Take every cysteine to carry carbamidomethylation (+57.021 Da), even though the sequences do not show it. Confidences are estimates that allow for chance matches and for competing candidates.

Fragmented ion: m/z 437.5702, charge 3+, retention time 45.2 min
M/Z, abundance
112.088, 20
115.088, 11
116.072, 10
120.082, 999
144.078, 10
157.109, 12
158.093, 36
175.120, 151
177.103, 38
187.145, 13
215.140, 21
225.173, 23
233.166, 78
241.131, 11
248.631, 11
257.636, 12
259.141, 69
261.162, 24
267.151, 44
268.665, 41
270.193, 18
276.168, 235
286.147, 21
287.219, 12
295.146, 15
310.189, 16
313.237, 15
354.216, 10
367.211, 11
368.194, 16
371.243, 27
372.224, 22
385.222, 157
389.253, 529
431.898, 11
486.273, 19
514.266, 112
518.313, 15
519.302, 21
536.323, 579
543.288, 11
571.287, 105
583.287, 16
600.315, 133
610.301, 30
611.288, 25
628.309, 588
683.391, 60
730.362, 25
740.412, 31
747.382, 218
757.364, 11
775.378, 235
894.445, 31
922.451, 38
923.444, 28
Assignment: RLDEGGFFLTR 0.99
Calculated monoisotopic mass: 1309.6779 Da; Mass error: +8.3 ppm; Explained intensity: 95%; Source protein: Tyrosine-protein kinase FRK (FRK, P42685); Position in protein: 169-179; Organism: Homo sapiens; Precursor neutral mass: 1309.689 Da; Order not fixed by the main ion series: R1-L2
Annotation: 175.12 -> y1, 276.17 -> y2, 389.25 -> y3, 536.32 -> y4, 268.67 -> y4++, 683.39 -> y5, 740.41 -> y6, 270.19 -> b2, 385.22 -> b3, 514.27 -> b4, 257.64 -> b4++, 571.29 -> b5, 286.15 -> b5++, 628.31 -> b6, 775.38 -> b7, 922.45 -> b8, 157.11 -> y1-H2O, 158.09 -> y1-NH3, 259.14 -> y2-NH3, 371.24 -> y3-H2O, 372.22 -> y3-NH3, 518.31 -> y4-H2O, 367.21 -> b3-H2O, 368.19 -> b3-NH3, 248.63 -> b4-H2O++, 610.30 -> b6-H2O, 611.29 -> b6-NH3, 757.36 -> b7-H2O, 486.27 -> a4, 543.29 -> a5, 600.32 -> a6, 747.38 -> a7, 431.90 -> prec-NH3+++, 187.15 -> LT-CO internal, 215.14 -> LT internal, 233.17 -> FL-CO internal, 261.16 -> FL internal, 267.15 -> FF-CO internal, 295.15 -> FF internal, 112.09 -> imm(R-NH3), 120.08 -> imm(F)

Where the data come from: The analysed material came from Homo sapiens. Cleavage enzyme: trypsin. Method used for fragmentation: HCD.